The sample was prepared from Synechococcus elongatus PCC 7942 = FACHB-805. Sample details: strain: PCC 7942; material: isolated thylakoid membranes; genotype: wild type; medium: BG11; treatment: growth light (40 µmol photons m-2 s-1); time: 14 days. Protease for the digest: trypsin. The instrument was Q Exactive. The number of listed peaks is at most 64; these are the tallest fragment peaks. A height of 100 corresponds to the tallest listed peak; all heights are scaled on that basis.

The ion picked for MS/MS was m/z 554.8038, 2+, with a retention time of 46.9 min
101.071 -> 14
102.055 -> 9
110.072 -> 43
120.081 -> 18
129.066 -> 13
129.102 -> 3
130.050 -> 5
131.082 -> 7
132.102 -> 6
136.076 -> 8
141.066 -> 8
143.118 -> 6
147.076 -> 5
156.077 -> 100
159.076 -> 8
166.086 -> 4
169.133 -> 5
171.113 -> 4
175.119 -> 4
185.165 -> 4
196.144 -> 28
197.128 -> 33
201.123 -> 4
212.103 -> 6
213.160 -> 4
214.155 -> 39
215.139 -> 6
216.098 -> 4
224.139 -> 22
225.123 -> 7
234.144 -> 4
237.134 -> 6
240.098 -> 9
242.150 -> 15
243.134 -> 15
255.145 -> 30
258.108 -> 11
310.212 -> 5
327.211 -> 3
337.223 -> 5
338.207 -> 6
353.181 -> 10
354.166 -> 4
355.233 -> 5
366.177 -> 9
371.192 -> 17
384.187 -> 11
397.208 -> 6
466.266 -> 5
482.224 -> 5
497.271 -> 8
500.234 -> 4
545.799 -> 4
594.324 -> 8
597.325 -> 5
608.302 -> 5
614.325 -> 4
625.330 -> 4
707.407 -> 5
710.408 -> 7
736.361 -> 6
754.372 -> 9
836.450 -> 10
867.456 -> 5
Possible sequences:
1) QLIEQLEVH, 99%
Modified residues: none
Chemical formula: C49H81N13O16
Calculated monoisotopic mass: 1107.5924 Da
Precursor mass error: +0.6 ppm
Cleavages seen: 7 of 8
Protein: Uncharacterized protein (Synpcc7942_0013, Q31SC4)
Neutral mass: 1107.593 Da
Specificity: one end was not made by the enzyme
Residues the ladder does not order: Q1-L2
Fragment matches: 156.08: y1; 255.15: y2; 384.19: y3; 497.27: y4; 625.33: y5; 754.37: y6; 867.46: y7; 242.15: b2; 355.23: b3; 237.13: y2-H2O; 366.18: y3-H2O; 608.30: y5-NH3; 736.36: y6-H2O; 224.14: b2-H2O; 225.12: b2-NH3; 337.22: b3-H2O; 338.21: b3-NH3; 466.27: b4-H2O; 594.32: b5-H2O; 707.41: b6-H2O; 836.45: b7-H2O; 101.07: a1; 214.16: a2; 545.80: p-H2O²⁺; 215.14: int(IE-CO); 240.10: int(EQ-H2O); 243.13: int(IE); 258.11: int(EQ); 353.18: int(IEQ-H2O); 371.19: int(IEQ); 500.23: int(EQLE); 102.06: Imm-E; 110.07: Imm-H